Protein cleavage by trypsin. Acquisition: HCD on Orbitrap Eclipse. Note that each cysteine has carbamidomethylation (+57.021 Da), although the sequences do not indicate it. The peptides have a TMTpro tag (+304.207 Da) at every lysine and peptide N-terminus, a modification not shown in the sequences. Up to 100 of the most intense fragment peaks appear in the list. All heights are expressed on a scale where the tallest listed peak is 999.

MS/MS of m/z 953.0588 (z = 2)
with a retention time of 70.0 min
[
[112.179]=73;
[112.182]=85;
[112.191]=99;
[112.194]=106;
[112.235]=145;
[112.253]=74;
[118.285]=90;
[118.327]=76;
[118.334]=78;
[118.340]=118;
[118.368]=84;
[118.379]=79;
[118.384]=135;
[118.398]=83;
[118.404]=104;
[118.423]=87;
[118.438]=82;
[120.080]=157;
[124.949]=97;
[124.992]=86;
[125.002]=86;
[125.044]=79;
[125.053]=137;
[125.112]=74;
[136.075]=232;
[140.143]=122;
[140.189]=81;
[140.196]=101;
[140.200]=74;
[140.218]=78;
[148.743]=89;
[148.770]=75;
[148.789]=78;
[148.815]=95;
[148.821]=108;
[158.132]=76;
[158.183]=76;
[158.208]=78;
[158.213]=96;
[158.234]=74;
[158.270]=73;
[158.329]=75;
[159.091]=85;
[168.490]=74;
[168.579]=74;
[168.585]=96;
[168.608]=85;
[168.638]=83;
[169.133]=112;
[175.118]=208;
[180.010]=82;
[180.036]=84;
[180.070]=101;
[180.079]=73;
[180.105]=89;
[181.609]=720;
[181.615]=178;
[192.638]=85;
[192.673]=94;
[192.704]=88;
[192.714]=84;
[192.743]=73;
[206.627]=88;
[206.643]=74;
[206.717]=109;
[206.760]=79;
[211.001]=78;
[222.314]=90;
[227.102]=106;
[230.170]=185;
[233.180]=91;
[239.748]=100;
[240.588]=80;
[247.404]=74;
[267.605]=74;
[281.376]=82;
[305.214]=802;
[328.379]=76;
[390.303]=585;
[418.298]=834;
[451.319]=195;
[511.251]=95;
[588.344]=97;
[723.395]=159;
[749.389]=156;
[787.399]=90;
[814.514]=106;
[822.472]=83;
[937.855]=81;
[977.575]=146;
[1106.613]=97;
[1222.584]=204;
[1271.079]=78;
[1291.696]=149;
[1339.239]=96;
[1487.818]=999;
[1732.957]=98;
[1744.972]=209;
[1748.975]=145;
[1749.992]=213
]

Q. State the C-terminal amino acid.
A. Arginine (R).

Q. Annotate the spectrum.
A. y1 +R = 175.118, y6 = 588.344, y8 +LL = 814.514, y9 +Y = 977.575, y10 +E = 1106.613, y12 +AN = 1291.696, y14 +PV = 1487.818, b1 +L = 418.298, a1 = 390.303, int(PVANE) = 511.251, imm. Y = 136.075, cleaved tag = 305.214

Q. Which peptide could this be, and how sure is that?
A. {"LPVANEYLLLSGGVR": 0.99}